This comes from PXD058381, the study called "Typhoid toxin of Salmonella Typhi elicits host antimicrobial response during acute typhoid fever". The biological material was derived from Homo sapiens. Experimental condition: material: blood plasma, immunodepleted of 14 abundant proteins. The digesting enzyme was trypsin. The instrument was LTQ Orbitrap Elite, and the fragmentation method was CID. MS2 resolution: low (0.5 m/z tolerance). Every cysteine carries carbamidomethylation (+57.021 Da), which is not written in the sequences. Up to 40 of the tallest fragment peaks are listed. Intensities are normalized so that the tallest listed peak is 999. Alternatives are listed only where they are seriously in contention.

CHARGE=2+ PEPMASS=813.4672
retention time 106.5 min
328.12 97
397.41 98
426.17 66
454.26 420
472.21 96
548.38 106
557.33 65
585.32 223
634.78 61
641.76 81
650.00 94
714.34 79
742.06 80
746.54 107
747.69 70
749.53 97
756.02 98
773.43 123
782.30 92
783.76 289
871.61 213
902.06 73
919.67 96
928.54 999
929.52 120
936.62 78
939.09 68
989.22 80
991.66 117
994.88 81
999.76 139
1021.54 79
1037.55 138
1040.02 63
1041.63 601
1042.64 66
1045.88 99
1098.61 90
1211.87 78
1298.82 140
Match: [Formyl]-DIASGLIGPLIICKK
Reliability: 85%
Lower-ranked matches: other 15%
PTMs: formylation on the N-terminus
Chemical formula: C73H128N18O21S
Precursor mass error: -1.5 ppm
Explained intensity: 58%
Backbone bonds with an ion: 8 of 14
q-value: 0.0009
From protein: Ceruloplasmin (CP, P00450)
Location: 188-202
Species: Homo sapiens
Measured neutral mass: 1624.920 Da
Stretches of unproven order: I2-A3, P9-I11, I12-K15
Peak identities:
548.38 → y4+
871.61 → y7+ +PLI
928.54 → y8+ +G
1041.63 → y9+ +I
1211.87 → y11+ +GL
1298.82 → y12+ +S
650.00 → y12++
742.06 → y14++ +IA
328.12 → b3+ +[Formyl]-DIA
472.21 → b5+ +SG
585.32 → b6+ +L
454.26 → b5-H2O+
557.33 → a6+
929.52 → y8+ iso1
1042.64 → y9+ iso1